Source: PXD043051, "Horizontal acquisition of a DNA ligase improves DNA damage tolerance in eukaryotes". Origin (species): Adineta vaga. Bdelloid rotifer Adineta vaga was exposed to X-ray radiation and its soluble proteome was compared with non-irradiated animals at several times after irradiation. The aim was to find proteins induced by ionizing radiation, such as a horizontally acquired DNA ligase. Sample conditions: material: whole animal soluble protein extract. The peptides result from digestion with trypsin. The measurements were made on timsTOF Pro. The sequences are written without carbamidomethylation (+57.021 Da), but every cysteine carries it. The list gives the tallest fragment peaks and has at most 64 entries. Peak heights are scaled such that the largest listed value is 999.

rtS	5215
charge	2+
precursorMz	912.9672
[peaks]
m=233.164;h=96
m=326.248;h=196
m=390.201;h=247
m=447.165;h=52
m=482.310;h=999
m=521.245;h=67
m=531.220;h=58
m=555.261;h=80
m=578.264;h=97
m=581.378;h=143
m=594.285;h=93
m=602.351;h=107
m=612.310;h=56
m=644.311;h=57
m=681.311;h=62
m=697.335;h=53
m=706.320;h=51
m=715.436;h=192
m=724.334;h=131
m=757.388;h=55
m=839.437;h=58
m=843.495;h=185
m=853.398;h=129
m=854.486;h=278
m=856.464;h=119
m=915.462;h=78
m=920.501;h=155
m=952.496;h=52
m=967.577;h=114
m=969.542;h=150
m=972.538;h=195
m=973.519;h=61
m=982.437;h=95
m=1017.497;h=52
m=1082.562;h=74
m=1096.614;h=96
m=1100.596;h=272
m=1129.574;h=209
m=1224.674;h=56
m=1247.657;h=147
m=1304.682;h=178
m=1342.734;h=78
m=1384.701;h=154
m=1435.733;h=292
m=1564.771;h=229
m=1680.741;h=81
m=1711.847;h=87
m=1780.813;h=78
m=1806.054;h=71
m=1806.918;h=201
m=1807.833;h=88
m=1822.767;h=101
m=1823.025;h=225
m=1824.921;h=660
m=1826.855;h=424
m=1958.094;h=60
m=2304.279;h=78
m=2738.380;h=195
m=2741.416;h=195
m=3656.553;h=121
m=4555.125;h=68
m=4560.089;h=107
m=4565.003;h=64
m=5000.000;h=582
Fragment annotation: 233.164 is a2 | 390.201 is b3 | 521.245 is b4 | 578.264 is b5 | 602.351 is y5 | 715.436 is y6 | 843.495 is y7 | 853.398 is b7 | 972.538 is y8 | 982.437 is b8 | 1100.596 is y9 | 1247.657 is y10 | 1304.682 is y11 | 1435.733 is y12 | 1564.771 is y13 | 1711.847 is y14 | 1824.921 is prec
Rank 1: LFEMGFQEQLNDIIK [confident]
Modifications: none
Formula: C83H129N19O25S
Theoretical neutral mass: 1823.9128 Da
Precursor error: +3.9 ppm
Bond coverage: 10 of 14
Order not fixed by the main ion series: N11-K15